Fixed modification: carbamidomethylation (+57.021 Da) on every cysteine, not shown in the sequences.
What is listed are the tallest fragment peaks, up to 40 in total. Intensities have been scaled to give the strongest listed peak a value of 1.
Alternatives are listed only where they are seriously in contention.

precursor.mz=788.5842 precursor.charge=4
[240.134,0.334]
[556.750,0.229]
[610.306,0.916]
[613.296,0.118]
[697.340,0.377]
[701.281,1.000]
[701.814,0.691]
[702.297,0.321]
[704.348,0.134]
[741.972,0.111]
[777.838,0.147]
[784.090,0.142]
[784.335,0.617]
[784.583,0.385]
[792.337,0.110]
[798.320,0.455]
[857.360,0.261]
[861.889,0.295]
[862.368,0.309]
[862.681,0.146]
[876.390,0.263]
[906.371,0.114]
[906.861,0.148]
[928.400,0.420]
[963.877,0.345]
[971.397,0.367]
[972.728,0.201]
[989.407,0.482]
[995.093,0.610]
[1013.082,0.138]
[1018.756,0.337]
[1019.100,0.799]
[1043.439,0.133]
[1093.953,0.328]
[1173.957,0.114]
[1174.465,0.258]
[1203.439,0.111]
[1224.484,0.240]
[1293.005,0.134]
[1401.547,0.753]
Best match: PAAGQAAHTCFLDTDGHPTCDACSPGHSGR, 99%
PTMs: only the fixed ones
Error: -0.4 ppm
Bond coverage: 18 of 29
Source protein: Basement membrane-specific heparan sulfate proteoglycan core protein (HSPG2, P98160)
Protein positions: 1215-1244
Taxon: Homo sapiens
Precursor neutral mass: 3150.308 Da
Order not fixed by the main ion series: G4-A7, T14-D15, G16-H17, P18-T19, P25-R30
Labelled peaks: 240.134 (b3); 556.750 (b11(2+)); 610.306 (y6); 613.296 (b12(2+)); 697.340 (y7); 701.281 (y13(2+)); 704.348 (b8); 741.972 (b21(3+)); 784.090 (parent-H2O(4+)); 784.335 (parent-NH3(4+)); 784.583 (parent-NH3(4+) 13C); 798.320 (y15(2+)); 857.360 (y8); 906.371 (y17(2+)); 928.400 (y9); 963.877 (y18(2+)); 971.397 (y27(3+)); 995.093 (y28(3+)); 1018.756 (y29(3+)); 1043.439 (y10); 1093.953 (y20(2+)); 1173.957 (y21(2+)); 1174.465 (y21(2+) 13C); 1203.439 (y11); 1224.484 (y22(2+)); 1293.005 (y23(2+)); 1401.547 (y13)

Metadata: Organism of origin: Homo sapiens. Tandem mass spectra were obtained by HCD.